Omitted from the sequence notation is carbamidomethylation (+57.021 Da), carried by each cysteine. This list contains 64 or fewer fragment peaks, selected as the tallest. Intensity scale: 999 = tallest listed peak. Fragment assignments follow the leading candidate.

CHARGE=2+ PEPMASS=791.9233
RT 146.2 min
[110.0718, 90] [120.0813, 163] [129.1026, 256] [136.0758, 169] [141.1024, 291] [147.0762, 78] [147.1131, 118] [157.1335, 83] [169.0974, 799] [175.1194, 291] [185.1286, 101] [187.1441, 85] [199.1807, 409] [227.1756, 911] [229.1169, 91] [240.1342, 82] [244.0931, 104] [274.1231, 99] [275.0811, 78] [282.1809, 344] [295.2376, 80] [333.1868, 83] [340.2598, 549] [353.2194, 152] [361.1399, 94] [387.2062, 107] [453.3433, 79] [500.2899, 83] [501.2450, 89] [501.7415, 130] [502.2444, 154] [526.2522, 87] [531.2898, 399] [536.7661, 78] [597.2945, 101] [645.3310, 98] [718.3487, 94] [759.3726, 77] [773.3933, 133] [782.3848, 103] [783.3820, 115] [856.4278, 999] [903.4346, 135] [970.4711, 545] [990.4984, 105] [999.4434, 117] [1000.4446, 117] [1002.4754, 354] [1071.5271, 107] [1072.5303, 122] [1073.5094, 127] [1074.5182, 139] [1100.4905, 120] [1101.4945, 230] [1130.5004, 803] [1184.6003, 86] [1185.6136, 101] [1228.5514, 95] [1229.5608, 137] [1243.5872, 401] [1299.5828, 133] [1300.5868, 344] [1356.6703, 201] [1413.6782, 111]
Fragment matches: y_1 = 175.12; y_3 = 333.19; y_5 = 531.29; y_6 = 645.33; y_7 = 759.37; y_8 = 856.43; y_9 = 970.47; y_10 = 1130.50; y_11 = 1243.59; y_12 = 1356.67; b_2 = 227.18; b_3 = 340.26; b_4 = 453.34; a_2 = 199.18; int LC = 274.12; int CN = 275.08; int LLC = 387.21; int LLLC = 500.29
Putative IDs:
1) LLLLCNPNNPTGTR, probability 0.35
2) LLLICNPNNPTGTR, probability 0.30
3) ILLICNPNNPTGTR, probability 0.30

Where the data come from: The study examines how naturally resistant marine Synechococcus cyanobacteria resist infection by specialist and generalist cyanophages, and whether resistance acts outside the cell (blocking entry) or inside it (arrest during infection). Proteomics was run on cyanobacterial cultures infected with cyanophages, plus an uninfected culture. The proteins had been digested by trypsin. Acquired on Q Exactive with HCD.